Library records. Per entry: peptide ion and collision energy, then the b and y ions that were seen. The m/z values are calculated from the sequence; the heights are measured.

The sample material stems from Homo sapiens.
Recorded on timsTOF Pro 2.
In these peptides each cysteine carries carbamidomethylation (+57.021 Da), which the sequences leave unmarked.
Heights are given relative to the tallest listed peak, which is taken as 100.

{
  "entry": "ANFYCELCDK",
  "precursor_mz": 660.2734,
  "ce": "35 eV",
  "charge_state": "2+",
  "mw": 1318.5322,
  "mz": [262.140, 333.156, 422.170, 496.219, 535.254, 656.250, 664.297, 785.292, 824.328, 987.391, 1134.459, 1248.502],
  "intensity": [35, 100, 94, 26, 29, 21, 67, 23, 53, 38, 45, 16],
  "annotation": ["y2", "b3", "y3", "b4", "y4", "b5", "y5", "b6", "y6", "y7", "y8", "y9"]
}

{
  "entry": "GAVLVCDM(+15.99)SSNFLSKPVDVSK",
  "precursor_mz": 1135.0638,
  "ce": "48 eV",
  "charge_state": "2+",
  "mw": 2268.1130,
  "mz": [333.213, 448.240, 644.361, 972.572, 1233.684],
  "intensity": [22, 42, 100, 43, 71],
  "annotation": ["y3", "y4", "y6", "y9", "y11"]
}

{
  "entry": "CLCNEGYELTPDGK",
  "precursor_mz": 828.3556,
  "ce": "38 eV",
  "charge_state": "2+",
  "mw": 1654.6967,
  "mz": [416.214, 434.153, 517.262, 630.346, 677.238, 759.388, 979.473, 1240.497, 1382.589],
  "intensity": [87, 100, 44, 87, 59, 58, 60, 52, 43],
  "annotation": ["y4", "b3", "y5", "y6", "b5", "y7", "y9", "b10", "y12"]
}

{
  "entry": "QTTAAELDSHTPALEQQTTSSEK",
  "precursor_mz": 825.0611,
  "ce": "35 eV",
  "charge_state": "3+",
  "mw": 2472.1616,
  "mz": [230.114, 454.720, 527.744, 551.267, 602.278, 652.315, 659.828, 662.312, 710.352, 778.881, 822.397, 879.911, 908.432, 911.434, 936.453, 1000.974, 1036.493, 1037.475, 1072.011, 1155.528, 1173.059, 1318.649],
  "intensity": [42, 43, 100, 59, 28, 26, 43, 52, 45, 44, 34, 36, 37, 64, 45, 68, 55, 54, 48, 26, 61, 33],
  "annotation": ["b2", "y8^2", "b10^2", "y5", "b6", "y6", "y12^2", "b13^2", "y13^2", "y14^2", "y15^2", "y16^2", "y8", "b17^2", "y17^2", "y18^2", "y19^2", "y9", "y20^2", "b11", "y22^2", "y12"]
}

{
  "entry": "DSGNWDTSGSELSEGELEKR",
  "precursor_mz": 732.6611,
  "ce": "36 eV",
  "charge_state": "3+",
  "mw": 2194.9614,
  "mz": [303.214, 366.206, 374.131, 474.243, 545.341, 560.210, 667.333, 674.383, 675.237, 710.849, 731.405, 761.373, 818.887, 860.447, 911.926, 947.479, 968.948, 997.458, 1060.563, 1333.659, 1521.739],
  "intensity": [36, 50, 37, 30, 42, 24, 56, 18, 38, 100, 18, 29, 64, 24, 40, 35, 22, 22, 48, 14, 5],
  "annotation": ["y2", "y6^2", "b4", "y8^2", "y4", "b5", "y12^2", "y5", "b6", "y13^2", "y6", "y14^2", "y15^2", "y7", "y16^2", "y8", "y17^2", "y18^2", "y9", "y12", "y14"]
}

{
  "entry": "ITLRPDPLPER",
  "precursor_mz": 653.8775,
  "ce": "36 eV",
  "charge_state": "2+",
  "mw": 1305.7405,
  "mz": [304.162, 401.214, 484.324, 611.351, 696.404, 726.378, 793.457, 823.431, 906.541],
  "intensity": [21, 22, 20, 100, 91, 13, 9, 19, 11],
  "annotation": ["y2", "y3", "b4", "y5", "b6", "y6", "b7", "y7", "b8"]
}

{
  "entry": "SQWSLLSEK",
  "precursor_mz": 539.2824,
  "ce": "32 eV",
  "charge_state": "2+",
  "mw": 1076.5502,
  "mz": [216.098, 363.187, 476.271, 489.209, 589.356, 602.293, 676.388, 715.377, 802.409, 862.467],
  "intensity": [56, 45, 48, 29, 44, 37, 100, 44, 8, 31],
  "annotation": ["b2", "y3", "y4", "b4", "y5", "b5", "y6", "b6", "b7", "y7"]
}

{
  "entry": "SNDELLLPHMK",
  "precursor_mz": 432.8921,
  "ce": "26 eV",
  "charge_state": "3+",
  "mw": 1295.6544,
  "mz": [278.153, 313.178, 415.212, 446.152, 512.265, 559.236, 625.349, 672.320, 738.433, 851.517],
  "intensity": [40, 61, 75, 82, 54, 16, 100, 22, 32, 17],
  "annotation": ["y2", "y5^2", "y3", "b4", "y4", "b5", "y5", "b6", "y6", "y7"]
}

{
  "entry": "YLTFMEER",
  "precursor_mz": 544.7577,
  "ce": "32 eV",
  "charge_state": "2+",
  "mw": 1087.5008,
  "mz": [277.155, 304.162, 378.202, 433.204, 564.245, 711.313, 812.361, 925.445],
  "intensity": [10, 17, 11, 14, 31, 22, 100, 9],
  "annotation": ["b2", "y2", "b3", "y3", "y4", "y5", "y6", "y7"]
}

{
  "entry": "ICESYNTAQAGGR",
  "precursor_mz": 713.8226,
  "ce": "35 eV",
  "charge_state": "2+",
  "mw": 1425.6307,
  "mz": [274.122, 360.199, 403.165, 488.258, 559.295, 660.342, 767.303, 774.385, 937.449, 1024.481, 1153.523, 1313.554],
  "intensity": [100, 62, 66, 95, 41, 55, 60, 32, 50, 56, 35, 54],
  "annotation": ["b2", "y4", "b3", "y5", "y6", "y7", "b6", "y8", "y9", "y10", "y11", "y12"]
}

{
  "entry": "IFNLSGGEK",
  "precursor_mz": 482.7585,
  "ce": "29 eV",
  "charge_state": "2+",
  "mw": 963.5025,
  "mz": [276.155, 390.198, 477.230, 590.314, 689.362, 704.357, 851.426],
  "intensity": [41, 44, 47, 59, 27, 100, 34],
  "annotation": ["y2", "y4", "y5", "y6", "b7", "y7", "y8"]
}

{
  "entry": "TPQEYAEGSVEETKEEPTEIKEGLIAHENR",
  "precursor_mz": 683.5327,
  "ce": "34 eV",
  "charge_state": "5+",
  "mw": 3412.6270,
  "mz": [289.162, 370.196, 418.204, 456.209, 519.770, 555.263, 619.272, 626.300, 640.359, 690.309, 739.385, 819.352, 852.469, 868.452, 876.373, 904.397, 909.490, 963.405, 997.021, 1038.533, 1124.511, 1166.628],
  "intensity": [75, 53, 54, 70, 43, 65, 62, 39, 57, 60, 42, 42, 42, 42, 46, 100, 33, 26, 45, 25, 68, 45],
  "annotation": ["y2", "y6^2", "y3", "b4", "y9^2", "y4", "b5", "y5", "y11^2", "b6", "y6", "b7", "y7", "y15^2", "b8", "b16^2", "y8", "b9", "y17^2", "y9", "b20^2", "y10"]
}

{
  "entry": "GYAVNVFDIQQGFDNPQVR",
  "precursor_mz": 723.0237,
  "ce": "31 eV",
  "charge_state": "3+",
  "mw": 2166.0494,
  "mz": [499.299, 505.241, 875.437, 932.458, 1060.517, 1107.547],
  "intensity": [85, 100, 64, 53, 46, 82],
  "annotation": ["y4", "b5", "y7", "y8", "y9", "b10"]
}